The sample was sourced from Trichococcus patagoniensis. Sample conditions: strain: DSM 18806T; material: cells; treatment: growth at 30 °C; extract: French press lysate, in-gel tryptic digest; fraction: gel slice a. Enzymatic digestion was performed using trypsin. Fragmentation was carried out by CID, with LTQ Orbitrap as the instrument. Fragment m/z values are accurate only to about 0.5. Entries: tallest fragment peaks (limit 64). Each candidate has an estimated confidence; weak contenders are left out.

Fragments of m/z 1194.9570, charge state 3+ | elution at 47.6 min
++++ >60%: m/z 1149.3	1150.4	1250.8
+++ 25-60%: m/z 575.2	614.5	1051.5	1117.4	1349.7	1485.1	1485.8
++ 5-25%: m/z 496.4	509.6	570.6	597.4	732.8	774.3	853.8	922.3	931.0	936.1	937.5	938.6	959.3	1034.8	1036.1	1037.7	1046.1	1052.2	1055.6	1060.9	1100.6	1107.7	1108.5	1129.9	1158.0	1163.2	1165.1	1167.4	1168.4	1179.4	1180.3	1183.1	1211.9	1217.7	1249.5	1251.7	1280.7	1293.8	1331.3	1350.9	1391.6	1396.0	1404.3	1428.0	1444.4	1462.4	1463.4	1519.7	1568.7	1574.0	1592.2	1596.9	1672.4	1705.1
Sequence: FNGELVDFTRPLETN[Deamidated]GSLEIVTPDHADGLGVLR (30%); alternatively FN[Deamidated]GELVDFTRPLETNGSLEIVTPDHADGLGVLR (25%); alternatively something else (45%)
Labelled peaks, taking the likeliest candidate: y6-NH3 (597.4), y6 (614.5), b8 (922.3), b17-H2O²⁺ or y26-H2O³⁺ (931.0), y9 (937.5), y29³⁺ (1046.1), b20²⁺ (1117.4), y11 (1149.3), y11+i (1150.4), b21²⁺ (1167.4), b10 (1179.4), b22²⁺ (1217.7), y12 (1250.8), y12+i (1251.7), y24²⁺ (1280.7), y25²⁺ (1331.3), y13 (1349.7), b26²⁺ (1428.0), y27²⁺ (1462.4), b27²⁺ (1485.1), y29²⁺ (1568.7), b32²⁺ or y16 (1705.1)